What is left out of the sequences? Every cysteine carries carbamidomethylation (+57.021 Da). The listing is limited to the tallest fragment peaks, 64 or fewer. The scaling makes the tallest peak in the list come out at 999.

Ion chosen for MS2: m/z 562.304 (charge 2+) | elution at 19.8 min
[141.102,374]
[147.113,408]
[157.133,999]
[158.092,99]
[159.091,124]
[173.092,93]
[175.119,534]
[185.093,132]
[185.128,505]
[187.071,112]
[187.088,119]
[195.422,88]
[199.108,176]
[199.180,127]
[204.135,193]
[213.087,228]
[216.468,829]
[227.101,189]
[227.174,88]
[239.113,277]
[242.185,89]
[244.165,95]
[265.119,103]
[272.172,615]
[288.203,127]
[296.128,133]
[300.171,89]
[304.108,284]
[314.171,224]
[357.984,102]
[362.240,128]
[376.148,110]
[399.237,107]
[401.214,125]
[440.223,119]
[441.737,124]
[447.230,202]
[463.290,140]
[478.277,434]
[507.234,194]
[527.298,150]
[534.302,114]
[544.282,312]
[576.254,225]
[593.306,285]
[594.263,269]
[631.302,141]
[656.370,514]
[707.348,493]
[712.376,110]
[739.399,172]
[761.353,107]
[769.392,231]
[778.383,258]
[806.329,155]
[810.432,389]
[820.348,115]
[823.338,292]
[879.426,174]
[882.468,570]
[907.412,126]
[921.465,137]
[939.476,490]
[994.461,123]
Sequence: ALEAFETSKK
Chance of being right: 99%
Modifications: none; Monoisotopic mass: 1122.5921 Da; Explained intensity: 24%; Bond coverage: 6 of 9; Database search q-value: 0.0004; Protein match: Sorbitol dehydrogenase (SORD, Q58D31); Protein's organism: Bos taurus; Observed mass: 1122.593 Da; Order not shown by the fragments: A1-L2, F5-E6, S8-K9
Peak assignments:
[141.102,374] = unassigned
[147.113,408] = y1
[157.133,999] = a2
[158.092,99] = unassigned
[159.091,124] = unassigned
[173.092,93] = unassigned
[175.119,534] = unassigned
[185.093,132] = unassigned
[185.128,505] = b2
[187.071,112] = unassigned
[187.088,119] = unassigned
[195.422,88] = unassigned
[199.108,176] = unassigned
[199.180,127] = unassigned
[204.135,193] = unassigned
[213.087,228] = unassigned
[216.468,829] = unassigned
[227.101,189] = unassigned
[227.174,88] = unassigned
[239.113,277] = unassigned
[242.185,89] = unassigned
[244.165,95] = unassigned
[265.119,103] = unassigned
[272.172,615] = unassigned
[288.203,127] = unassigned
[296.128,133] = unassigned
[300.171,89] = unassigned
[304.108,284] = unassigned
[314.171,224] = b3
[357.984,102] = unassigned
[362.240,128] = y3
[376.148,110] = unassigned
[399.237,107] = unassigned
[401.214,125] = unassigned
[440.223,119] = unassigned
[441.737,124] = unassigned
[447.230,202] = unassigned
[463.290,140] = y4
[478.277,434] = unassigned
[507.234,194] = unassigned
[527.298,150] = unassigned
[534.302,114] = unassigned
[544.282,312] = unassigned
[576.254,225] = unassigned
[593.306,285] = unassigned
[594.263,269] = unassigned
[631.302,141] = unassigned
[656.370,514] = unassigned
[707.348,493] = unassigned
[712.376,110] = unassigned
[739.399,172] = y6
[761.353,107] = unassigned
[769.392,231] = unassigned
[778.383,258] = unassigned
[806.329,155] = unassigned
[810.432,389] = y7
[820.348,115] = unassigned
[823.338,292] = unassigned
[879.426,174] = unassigned
[882.468,570] = unassigned
[907.412,126] = unassigned
[921.465,137] = y8-H2O
[939.476,490] = y8
[994.461,123] = unassigned
Probably co-isolated: HTGPNSPDTANDGFVR [z=3] - y1 175.119, b2 239.113, y4 478.277, b5 507.234, y5 593.306, b6 594.263, y6 707.348, y7 778.383, y9 994.461

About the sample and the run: Organism(s): Bos taurus. The protease here was trypsin. Spectra were acquired by HCD fragmentation; the instrument was Q Exactive HF.